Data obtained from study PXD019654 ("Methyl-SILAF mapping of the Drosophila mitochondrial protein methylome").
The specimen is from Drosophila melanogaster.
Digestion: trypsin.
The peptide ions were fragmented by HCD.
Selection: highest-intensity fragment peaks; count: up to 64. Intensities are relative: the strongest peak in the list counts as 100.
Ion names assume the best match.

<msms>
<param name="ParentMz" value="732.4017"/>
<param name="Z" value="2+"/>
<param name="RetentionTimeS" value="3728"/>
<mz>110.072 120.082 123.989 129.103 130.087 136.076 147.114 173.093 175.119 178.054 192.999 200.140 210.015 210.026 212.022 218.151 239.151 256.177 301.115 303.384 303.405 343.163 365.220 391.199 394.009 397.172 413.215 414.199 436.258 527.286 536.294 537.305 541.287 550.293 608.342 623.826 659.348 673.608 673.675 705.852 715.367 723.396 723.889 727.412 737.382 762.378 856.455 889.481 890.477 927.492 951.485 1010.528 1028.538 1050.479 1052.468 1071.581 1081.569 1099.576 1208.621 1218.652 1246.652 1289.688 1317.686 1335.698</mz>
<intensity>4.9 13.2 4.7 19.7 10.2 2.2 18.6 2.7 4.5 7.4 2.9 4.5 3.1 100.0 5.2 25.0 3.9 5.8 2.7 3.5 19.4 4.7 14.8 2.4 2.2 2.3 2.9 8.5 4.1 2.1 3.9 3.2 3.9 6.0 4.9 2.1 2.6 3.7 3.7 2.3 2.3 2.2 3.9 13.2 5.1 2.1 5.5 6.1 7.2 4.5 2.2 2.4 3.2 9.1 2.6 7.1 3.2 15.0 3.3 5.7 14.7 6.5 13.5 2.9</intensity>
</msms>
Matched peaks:
- immonium F, 120.082
- y1-H2O, 129.103
- y1-NH3, 130.087
- y1, 147.114
- AT internal, 173.093
- y2-H2O, 200.140
- y2, 218.151
- b2-NH3, 239.151
- b2, 256.177
- y3, 365.220
- ATAF internal, 391.199
- y4, 436.258
- y5, 537.305
- b10-H2O++, 541.287
- b10++, 550.293
- y6, 608.342
- b11++, 623.826
- b12++, 659.348
- precursor-H2O++, 723.396
- precursor-NH3++, 723.889
- b6, 727.412
- y7, 737.382
- b7, 856.455
- b8, 927.492
- y9, 951.485
- b9-H2O, 1010.528
- b9, 1028.538
- a10, 1071.581
- b10-H2O, 1081.569
- b10, 1099.576
- y11, 1208.621
- a11, 1218.652
- b11, 1246.652
- a12, 1289.688
- b12, 1317.686
Peptide candidates:
1. VRKEVDEATAFAK | 99%
PTMs: none; Elemental formula: C64H106N18O21; Cleavages seen: 9 of 12; Protein's organism: Drosophila melanogaster; Measured neutral mass: 1462.789 Da